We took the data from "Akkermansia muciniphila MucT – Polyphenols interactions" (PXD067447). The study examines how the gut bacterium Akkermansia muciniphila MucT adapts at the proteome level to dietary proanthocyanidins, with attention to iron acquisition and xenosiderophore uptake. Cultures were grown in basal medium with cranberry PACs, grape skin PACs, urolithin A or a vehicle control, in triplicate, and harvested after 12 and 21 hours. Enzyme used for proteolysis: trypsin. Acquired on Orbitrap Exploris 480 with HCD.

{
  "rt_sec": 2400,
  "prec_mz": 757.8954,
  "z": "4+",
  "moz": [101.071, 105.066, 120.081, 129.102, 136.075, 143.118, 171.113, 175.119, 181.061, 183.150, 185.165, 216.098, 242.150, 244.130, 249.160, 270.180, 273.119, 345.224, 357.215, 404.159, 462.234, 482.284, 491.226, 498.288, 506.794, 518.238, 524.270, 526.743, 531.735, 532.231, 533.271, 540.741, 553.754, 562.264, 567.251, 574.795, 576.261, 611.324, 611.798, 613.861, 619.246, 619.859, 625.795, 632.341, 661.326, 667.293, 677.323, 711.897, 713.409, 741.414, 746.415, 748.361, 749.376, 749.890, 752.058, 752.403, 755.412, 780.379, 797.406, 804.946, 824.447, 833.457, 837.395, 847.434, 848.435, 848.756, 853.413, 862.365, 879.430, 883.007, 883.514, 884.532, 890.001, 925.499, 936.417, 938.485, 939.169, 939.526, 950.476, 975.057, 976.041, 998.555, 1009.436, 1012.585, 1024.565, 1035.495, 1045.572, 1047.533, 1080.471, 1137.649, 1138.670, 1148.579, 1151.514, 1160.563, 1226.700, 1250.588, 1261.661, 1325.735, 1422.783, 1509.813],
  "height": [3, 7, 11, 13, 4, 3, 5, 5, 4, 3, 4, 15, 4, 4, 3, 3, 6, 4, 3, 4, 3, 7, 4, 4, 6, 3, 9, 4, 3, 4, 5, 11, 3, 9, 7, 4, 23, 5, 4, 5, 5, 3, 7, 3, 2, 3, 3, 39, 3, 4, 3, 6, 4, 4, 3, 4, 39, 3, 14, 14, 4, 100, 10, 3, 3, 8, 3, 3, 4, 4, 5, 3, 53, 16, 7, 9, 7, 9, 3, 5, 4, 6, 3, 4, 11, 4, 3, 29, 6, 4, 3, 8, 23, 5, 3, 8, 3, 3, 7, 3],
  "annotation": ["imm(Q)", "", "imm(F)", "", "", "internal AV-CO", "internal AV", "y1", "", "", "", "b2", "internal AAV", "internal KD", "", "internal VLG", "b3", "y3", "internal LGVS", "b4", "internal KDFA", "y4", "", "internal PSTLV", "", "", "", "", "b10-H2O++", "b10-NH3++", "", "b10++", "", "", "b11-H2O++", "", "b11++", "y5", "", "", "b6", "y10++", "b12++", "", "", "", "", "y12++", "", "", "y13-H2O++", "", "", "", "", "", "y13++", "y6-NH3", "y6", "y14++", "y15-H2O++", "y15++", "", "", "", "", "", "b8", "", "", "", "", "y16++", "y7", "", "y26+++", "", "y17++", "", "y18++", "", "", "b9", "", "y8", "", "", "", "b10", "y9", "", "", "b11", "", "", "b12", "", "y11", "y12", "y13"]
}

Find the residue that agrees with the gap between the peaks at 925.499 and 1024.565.
Observed 99.066, residue mass 99.068, matched to valine (V).

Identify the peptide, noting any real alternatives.
SQGMSQKDFAAVLGVSPSTLVKWEHGLR
ID confidence: 0.99
Close rivals: none